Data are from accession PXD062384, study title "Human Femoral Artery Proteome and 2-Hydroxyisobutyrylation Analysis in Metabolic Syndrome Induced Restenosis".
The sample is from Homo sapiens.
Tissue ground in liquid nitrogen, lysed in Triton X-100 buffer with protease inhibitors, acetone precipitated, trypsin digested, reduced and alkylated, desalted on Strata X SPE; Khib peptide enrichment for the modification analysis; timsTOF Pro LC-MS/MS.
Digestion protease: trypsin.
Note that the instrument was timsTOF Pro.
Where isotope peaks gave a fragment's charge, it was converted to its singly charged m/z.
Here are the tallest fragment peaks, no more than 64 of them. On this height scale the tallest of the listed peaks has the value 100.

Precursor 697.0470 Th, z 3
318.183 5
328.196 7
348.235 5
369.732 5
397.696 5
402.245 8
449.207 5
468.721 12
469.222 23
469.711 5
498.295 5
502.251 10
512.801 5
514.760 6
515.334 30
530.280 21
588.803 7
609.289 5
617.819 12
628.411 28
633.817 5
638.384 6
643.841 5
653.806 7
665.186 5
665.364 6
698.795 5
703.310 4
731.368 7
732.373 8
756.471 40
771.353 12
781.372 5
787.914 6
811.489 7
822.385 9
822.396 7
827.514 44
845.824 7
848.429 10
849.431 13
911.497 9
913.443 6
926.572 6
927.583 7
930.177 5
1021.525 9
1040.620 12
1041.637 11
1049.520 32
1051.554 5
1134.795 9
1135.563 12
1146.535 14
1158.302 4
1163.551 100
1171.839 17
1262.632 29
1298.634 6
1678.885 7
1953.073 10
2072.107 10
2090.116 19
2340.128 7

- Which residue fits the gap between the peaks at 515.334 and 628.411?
  The two peaks differ by 113.077; this matches leucine or isoleucine (L/I), residue mass 113.084.

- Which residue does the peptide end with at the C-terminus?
  The residue is arginine (R).

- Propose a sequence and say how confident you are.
  1) HIAAHYENLNVAQLLLNR - 99%

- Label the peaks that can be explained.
  1163.551 is b10, 827.514 is y7, 756.471 is y6, 1049.520 is b9, 515.334 is y4, 1262.632 is b11, 628.411 is y5, 530.280 is b5, 1146.535 is b10-NH3, 468.721 is b8²⁺, 1040.620 is y9, 1135.563 is a10, 822.385 is b7, 911.497 is y16-NH3²⁺, 1021.525 is a9, 402.245 is y3, 1678.885 is y14-H2O, 927.583 is y8+i, 731.368 is b13²⁺, 926.572 is y8, 787.914 is b14²⁺, 498.295 is y4-NH3

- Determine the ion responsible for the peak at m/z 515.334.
  m/z 515.334 corresponds to y4, i.e. the last 4 residues (LLNR), charge 1+.